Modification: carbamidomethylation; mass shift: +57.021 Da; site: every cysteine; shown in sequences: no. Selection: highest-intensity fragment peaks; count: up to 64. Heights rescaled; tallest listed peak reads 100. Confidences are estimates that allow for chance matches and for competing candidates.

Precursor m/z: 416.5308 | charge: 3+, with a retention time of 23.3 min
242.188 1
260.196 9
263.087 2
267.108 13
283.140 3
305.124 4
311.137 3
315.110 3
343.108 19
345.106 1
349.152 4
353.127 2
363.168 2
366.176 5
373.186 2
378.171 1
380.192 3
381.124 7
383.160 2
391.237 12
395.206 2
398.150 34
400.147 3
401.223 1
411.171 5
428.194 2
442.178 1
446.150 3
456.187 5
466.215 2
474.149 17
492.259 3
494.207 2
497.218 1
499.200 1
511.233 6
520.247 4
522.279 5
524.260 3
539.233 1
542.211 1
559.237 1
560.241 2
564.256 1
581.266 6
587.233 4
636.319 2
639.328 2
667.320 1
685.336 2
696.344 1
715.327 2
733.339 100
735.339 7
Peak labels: y5+ = 581.266, b4+ = 520.247, a4+ = 492.259, y3+ = 395.206, a5+ = 639.328, b3+ = 373.186, y8-NH3++ = 494.207, y3-NH3+ = 378.171, b5+ = 667.320
Possible sequences:
1. SREFFGEGYR | 90%
Mass error: -2.0 ppm
Cleavages seen: 4 of 9
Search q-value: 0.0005
Observed mass: 1246.571 Da

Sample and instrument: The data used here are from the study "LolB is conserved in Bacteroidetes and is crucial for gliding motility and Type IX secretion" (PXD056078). Taxonomy: Flavobacterium johnsoniae. Cleavage enzyme: trypsin. Measurements were performed with timsTOF Pro as the instrument.